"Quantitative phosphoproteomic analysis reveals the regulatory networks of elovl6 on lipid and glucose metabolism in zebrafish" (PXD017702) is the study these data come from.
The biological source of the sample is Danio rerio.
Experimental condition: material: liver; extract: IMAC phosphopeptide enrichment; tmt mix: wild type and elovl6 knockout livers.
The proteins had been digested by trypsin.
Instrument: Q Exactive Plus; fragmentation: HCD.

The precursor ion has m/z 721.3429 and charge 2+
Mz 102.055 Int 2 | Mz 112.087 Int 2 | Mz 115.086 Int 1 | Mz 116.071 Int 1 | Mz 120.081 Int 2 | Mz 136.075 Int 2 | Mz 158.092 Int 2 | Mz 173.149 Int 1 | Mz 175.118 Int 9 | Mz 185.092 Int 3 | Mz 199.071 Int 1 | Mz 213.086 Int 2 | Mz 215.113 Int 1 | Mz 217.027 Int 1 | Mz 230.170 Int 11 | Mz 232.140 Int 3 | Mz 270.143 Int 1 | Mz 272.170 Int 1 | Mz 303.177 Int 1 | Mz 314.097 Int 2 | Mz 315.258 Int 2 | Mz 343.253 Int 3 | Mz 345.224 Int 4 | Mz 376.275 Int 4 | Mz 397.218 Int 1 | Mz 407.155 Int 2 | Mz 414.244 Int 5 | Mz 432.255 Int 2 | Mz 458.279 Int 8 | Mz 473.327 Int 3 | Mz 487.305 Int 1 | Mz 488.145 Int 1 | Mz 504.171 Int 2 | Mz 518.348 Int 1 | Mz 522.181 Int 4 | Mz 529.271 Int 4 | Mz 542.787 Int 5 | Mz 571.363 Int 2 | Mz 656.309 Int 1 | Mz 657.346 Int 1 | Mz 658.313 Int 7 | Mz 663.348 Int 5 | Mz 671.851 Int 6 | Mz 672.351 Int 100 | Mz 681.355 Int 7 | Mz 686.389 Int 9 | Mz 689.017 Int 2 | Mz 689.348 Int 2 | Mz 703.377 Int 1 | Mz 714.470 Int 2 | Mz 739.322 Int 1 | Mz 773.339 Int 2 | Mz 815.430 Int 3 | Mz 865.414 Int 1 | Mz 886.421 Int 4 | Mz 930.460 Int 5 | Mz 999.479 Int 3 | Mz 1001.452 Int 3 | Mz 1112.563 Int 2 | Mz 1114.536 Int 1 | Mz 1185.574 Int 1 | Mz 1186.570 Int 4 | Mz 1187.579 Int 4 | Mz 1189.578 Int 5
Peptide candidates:
* (+229.16)-LDIDEDS(+79.97)LGR	99%
Mods: a TMT 6/10/11-plex tag on the N-terminus and phosphorylation on S7
Calculated mass: 1440.6700 Da
Backbone bonds with an ion: 9 of 9
Neutral mass: 1440.671 Da
Residues the ladder does not order: none
Peaks accounted for:
102.055 immonium E
112.087 immonium R-NH3
158.092 y1-NH3
175.118 y1
215.113 y2-NH3
230.170 intact tag
232.140 y2
315.258 a1
343.253 b1
345.224 y3
414.244 y4-H3PO4
458.279 b2
529.271 y5-H3PO4
571.363 b3
658.313 y6-H3PO4
672.351 parent-H3PO4 2+
686.389 b4
773.339 y7-H3PO4
815.430 b5
886.421 y8-H3PO4
930.460 b6
999.479 b7-H3PO4
1001.452 y9-H3PO4
1112.563 b8-H3PO4